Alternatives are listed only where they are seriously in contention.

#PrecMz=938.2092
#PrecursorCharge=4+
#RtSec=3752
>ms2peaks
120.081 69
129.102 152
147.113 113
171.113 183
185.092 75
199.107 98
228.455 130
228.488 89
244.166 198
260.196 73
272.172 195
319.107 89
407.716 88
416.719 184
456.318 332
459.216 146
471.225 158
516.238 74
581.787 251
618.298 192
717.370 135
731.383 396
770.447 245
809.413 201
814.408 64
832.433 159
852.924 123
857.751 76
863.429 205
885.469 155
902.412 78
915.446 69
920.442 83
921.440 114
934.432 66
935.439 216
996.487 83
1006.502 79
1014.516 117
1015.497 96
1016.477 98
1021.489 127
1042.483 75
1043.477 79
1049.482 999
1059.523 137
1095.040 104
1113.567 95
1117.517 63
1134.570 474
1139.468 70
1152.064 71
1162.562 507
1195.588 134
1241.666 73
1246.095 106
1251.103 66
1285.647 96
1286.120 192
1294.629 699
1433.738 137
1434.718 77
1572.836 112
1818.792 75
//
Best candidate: RNAEFLTCNIPTSNASNNMVTTEKVEN(deam)GQEPVIK
Estimated confidence: high, 98%
Mods: deamidation on N27; Formula: C157H257N45O57S2; Mass error: +1.1 ppm; Protein match: Double-stranded RNA-specific adenosine deaminase (ADAR, P55265); Protein positions: 385-418
Fragment ions:
120.081,immonium F
129.102,y1-18
147.113,y1
171.113,int(PT-28)
199.107,int(PT)
260.196,y2
319.107,int(TCN)
407.716,b7-18^2
416.719,b7^2
456.318,y4
459.216,b8-18^2
471.225,b4
516.238,b9-18^2
581.787,b10^2
618.298,b5
731.383,b6
770.447,y7
814.408,b7-18
832.433,b7
863.429,y24^3
885.469,y8
935.439,b8
996.487,y9-18
1014.516,y9
1021.489,a9
1049.482,b9
1059.523,y19^2
1095.040,y20^2
1113.567,y10
1134.570,a10
1152.064,y21^2
1162.562,b10
1195.588,y22^2
1241.666,y11
1246.095,y23^2
1286.120,y24-17^2
1294.629,y24^2

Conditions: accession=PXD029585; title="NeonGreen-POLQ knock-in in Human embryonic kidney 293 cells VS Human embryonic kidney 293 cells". Sample: Homo sapiens. Conditions of this sample: strain: HEK-293T; material: nuclear extract; extract: mNeonGreen-Trap immunoprecipitation. Proteins were proteolysed with trypsin. Acquisition: HCD on Orbitrap Exploris 480.